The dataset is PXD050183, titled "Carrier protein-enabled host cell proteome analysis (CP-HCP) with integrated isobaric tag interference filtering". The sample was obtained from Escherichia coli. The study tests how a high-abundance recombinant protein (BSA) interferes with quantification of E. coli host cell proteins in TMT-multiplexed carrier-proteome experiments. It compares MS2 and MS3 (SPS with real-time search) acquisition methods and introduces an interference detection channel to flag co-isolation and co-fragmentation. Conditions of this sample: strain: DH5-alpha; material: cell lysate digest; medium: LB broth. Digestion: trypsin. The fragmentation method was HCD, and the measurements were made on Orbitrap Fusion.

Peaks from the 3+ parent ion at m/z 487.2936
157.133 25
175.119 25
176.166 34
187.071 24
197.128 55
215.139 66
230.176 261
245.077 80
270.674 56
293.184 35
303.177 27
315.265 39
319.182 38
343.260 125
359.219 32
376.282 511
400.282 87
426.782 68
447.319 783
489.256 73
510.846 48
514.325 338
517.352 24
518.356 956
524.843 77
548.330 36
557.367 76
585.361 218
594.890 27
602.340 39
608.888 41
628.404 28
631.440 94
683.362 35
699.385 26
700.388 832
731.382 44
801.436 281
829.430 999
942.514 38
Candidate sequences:
1) [TMT6plex]-LGNADEIAAK[TMT6plex] (very high, 99%)
PTMs: a TMT 6/10/11-plex tag on the N-terminus and a TMT 6/10/11-plex tag on K10
Elemental formula: C58[13C]8H112N14[15N]2O20
Mass error: +9.7 ppm
Matched intensity: 81%
Bonds covered: 9 of 9
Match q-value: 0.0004
Peptide ends: one end was not made by the enzyme
Fragment ions: y1+ at 376.282; y2+ at 447.319; y3+ at 518.356; y4+ at 631.440; b1+ at 343.260; b2+ at 400.282; b3+ at 514.325; b4+ at 585.361; b5+ at 700.388; b6+ at 829.430; b7+ at 942.514; b5-NH3+ at 683.362; a1+ at 315.265; a4+ at 557.367; a6+ at 801.436